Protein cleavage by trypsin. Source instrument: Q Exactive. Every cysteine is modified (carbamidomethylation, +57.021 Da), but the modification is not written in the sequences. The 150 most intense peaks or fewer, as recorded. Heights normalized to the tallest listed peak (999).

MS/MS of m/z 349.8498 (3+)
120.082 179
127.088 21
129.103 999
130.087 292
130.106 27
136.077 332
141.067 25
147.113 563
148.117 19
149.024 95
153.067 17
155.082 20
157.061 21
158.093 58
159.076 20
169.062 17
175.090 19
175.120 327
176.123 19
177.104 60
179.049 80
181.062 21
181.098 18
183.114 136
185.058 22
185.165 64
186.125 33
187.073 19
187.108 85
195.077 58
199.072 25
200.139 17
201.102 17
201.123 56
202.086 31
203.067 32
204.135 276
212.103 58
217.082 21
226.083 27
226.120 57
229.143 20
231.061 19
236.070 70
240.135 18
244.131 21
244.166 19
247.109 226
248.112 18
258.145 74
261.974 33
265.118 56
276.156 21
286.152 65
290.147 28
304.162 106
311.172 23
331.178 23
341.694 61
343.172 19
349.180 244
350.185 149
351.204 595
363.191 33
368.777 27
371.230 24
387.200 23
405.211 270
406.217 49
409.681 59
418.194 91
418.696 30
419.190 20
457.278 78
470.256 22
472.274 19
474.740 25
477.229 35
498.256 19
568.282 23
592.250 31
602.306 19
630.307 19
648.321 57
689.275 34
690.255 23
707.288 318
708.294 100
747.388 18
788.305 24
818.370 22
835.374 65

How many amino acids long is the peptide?
9 amino acid residues.

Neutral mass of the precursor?
The value is 1046.528 Da, the product of (m/z − 1.00728) and 3.

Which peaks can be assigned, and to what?
  147.113 y1 +K
  276.156 y2 +E
  363.191 y3 +S
  477.229 y4 +N
  592.250 y5 +D
  707.288 y6 +D
  835.374 y7 +K
  418.194 y7²⁺
  474.740 y8²⁺ +L
  129.103 y1-H2O
  130.087 y1-NH3
  258.145 y2-H2O
  689.275 y6-H2O
  690.255 y6-NH3
  818.370 y7-NH3
  409.681 y7-NH3²⁺
  185.165 a2
  130.106 y1-H2O+i
  148.117 y1+i
  418.696 y7²⁺+i
  708.294 y6+i

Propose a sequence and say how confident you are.
1. VLKDDNSEK 99%

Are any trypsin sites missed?
The number of missed sites is 1: after K3.

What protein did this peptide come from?
Glutamine--tRNA ligase, cytoplasmic (OVA9, Q8W4F3), residues 2 to 10 (other genes whose proteins hold it: 1).

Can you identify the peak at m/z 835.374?
mz=835.374; ion=y7; description=the last 7 residues (KDDNSEK), charge 1+

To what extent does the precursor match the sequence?
m/z calculated: 349.8487. Resulting error: +3.0 ppm.